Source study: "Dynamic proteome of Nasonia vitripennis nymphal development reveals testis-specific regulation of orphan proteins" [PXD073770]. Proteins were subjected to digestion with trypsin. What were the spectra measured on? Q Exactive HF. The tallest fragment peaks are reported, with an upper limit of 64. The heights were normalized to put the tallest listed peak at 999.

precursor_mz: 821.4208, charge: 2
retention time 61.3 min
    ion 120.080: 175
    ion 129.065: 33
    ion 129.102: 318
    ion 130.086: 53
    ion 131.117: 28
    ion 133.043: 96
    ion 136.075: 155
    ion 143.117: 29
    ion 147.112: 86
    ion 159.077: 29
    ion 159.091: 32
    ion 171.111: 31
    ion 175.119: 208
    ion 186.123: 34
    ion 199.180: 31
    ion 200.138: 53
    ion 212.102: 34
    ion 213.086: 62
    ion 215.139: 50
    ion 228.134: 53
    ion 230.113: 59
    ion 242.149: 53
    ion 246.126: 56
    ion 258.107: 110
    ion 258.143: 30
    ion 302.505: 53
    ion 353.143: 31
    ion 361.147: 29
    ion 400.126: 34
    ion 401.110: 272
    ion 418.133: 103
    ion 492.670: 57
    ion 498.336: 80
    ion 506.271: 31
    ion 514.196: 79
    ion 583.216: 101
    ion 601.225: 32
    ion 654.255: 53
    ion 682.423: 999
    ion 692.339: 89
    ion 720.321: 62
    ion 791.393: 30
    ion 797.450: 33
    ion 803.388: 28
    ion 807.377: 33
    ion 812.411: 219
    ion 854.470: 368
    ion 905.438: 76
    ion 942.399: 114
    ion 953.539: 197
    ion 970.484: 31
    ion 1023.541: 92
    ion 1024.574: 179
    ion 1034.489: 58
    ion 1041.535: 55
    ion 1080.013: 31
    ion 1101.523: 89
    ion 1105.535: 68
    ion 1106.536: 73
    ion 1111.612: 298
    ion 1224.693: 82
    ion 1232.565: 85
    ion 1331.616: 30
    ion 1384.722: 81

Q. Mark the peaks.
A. 175.12 y1; 498.34 y4; 682.42 y6; 797.45 y7; 854.47 y8; 953.54 y9; 1024.57 y10; 1111.61 y11; 1224.69 y12; 1384.72 y13; 258.11 b2; 418.13 b3; 400.13 b3-H2O; 401.11 b3-NH3; 514.20 b4-NH3; 601.23 b5-NH3; 942.40 b9-H2O; 230.11 a2; 812.41 p-H2O^2; 143.12 int AV-CO; 159.08 int SA; 171.11 int AV; 213.09 int DP; 228.13 int AVG; 258.14 int SAV; 133.04 imm C(cam)

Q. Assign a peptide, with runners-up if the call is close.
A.
1. QEC(cam)LSAVGDPSPLIR (prob. 99%)

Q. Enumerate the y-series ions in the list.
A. y1, y4, y6, y7, y8, y9, y10, y11, y12 and y13.

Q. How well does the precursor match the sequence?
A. The error is +4.8 ppm, given a calculated m/z of 821.4169.

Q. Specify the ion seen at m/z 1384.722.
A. The ion y13 accounts for m/z 1384.722: the last 13 residues (CLSAVGDPSPLIR), charge 1+.